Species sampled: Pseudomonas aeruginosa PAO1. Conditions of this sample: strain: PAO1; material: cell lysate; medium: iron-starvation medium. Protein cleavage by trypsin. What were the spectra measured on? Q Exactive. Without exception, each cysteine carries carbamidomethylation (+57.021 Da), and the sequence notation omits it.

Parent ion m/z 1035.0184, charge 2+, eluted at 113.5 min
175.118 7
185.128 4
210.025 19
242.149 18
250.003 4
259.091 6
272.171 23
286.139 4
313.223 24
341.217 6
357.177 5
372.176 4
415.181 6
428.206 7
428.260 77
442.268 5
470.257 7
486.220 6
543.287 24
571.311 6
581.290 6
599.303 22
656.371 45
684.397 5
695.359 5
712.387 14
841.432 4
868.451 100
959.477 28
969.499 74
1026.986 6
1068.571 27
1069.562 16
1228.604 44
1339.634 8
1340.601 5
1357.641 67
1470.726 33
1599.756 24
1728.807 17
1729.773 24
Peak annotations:
175.118,y1
272.171,y2
428.260,y4
543.287,y5
656.371,y6
868.451,y8
969.499,y9
1068.571,y10
1228.604,y11
1357.641,y12
1470.726,y13
1599.756,y14
1728.807,y15
185.128,b2
242.149,b3
341.217,b4
470.257,b5
599.303,b6
712.387,b7
841.432,b8
1339.634,y12-H2O
1340.601,y12-NH3
581.290,b6-H2O
313.223,a4
442.268,a5
571.311,a6
259.091,EE internal
286.139,GVE internal
357.177,AGVE internal
372.176,EEI internal
415.181,GVEE internal
Peptide call: LAGVEEIECVTPDLN[Deamidated]GVPR
Match confidence: 0.99
Modified residues: deamidation on N15
Formula: C88H145N23O32S
Calculated mass: 2068.0147 Da
Precursor mass error: +3.7 ppm
Intensity explained: 86%
Backbone bonds with an ion: 15 of 18
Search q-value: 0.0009
Source protein: GS catalytic domain-containing protein (ALP65_03404, A0A3M5EFU7)
Protein positions: 13-31
Precursor neutral mass: 2068.022 Da
Stretches of unproven order: L1-A2, P12-D13, G16-V17